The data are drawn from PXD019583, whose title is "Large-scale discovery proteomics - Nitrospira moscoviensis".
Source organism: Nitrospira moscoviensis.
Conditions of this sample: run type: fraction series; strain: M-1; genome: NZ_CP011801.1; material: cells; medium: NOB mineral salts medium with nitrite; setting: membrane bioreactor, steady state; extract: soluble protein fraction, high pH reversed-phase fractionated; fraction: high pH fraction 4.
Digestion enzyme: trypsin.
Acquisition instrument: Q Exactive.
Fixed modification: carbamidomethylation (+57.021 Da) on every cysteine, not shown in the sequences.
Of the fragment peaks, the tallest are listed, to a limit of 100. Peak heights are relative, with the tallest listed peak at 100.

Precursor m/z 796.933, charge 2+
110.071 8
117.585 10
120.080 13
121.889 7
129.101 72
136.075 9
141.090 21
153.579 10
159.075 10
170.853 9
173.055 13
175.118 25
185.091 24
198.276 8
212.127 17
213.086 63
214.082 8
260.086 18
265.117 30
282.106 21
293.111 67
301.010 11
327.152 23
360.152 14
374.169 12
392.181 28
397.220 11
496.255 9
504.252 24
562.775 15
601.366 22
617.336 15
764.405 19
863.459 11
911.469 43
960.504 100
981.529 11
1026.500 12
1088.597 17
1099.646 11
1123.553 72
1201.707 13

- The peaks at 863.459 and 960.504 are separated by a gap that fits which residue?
  Peak-to-peak difference 97.045; matches proline (P), residue mass 97.053.

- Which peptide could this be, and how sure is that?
  EYVIKPFDAELLR
Probability correct: 0.99

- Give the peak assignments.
  960.504 (y8); 293.111 (b2); 265.117 (a2); 392.181 (b3); 175.118 (y1); 601.366 (y5); 1088.597 (y9); 360.152 (PFD internal); 1201.707 (y10); 120.080 (imm F); 374.169 (b3-H2O); 863.459 (y7); 136.075 (imm Y)
Further peaks fit a co-eluting peptide: DGSPDPDFFLNQSR, charge 2, m/z 797.86; its peaks: 173.055 (b2); 260.086 (b3); 504.252 (y4); 617.336 (y5); 764.405 (y6); 911.469 (y7); 1026.500 (y8); 1123.553 (y9)